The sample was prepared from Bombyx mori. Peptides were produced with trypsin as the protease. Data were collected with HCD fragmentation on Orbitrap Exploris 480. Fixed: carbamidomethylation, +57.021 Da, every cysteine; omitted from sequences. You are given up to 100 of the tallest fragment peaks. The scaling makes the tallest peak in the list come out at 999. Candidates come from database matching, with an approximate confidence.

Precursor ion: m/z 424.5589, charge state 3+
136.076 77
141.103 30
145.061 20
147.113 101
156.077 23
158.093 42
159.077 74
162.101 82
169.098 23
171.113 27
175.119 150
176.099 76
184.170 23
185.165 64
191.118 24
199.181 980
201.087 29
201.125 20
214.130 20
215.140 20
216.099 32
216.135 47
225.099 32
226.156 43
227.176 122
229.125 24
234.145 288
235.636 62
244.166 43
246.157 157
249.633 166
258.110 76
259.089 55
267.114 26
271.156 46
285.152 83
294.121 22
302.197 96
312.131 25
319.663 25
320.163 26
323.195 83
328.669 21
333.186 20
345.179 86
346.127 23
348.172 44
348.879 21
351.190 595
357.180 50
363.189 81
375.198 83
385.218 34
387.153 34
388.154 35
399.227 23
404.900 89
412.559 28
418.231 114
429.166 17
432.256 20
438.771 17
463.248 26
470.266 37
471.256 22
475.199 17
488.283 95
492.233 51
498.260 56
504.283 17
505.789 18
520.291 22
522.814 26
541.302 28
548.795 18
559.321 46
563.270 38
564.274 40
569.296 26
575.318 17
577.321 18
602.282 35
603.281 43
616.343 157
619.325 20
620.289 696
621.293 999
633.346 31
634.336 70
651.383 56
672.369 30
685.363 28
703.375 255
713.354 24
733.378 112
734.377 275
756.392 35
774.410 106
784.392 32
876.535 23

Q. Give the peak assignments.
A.
158.093 y1-NH3
175.119 y1
176.099 b3^2
214.130 b2
216.099 internal-ASG
246.157 y2
249.633 b4^2
271.156 y5-H2O^2
285.152 b5^2
319.663 b6-H2O^2
323.195 a3
328.669 b6^2
348.172 b7-H2O^2
351.190 b3
357.180 b7^2
375.198 y3
470.266 a4
471.256 y4-NH3
488.283 y4
498.260 b4
541.302 a5
559.321 y5
569.296 b5
616.343 y6
685.363 y7-H2O
703.375 y7
713.354 b7
756.392 a8
774.410 y8
784.392 b8

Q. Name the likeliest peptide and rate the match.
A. RGHFASGALEAR
Confidence: confident, 99%

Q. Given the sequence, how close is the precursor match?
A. theoretical_mz=424.5583; error=+1.4 ppm.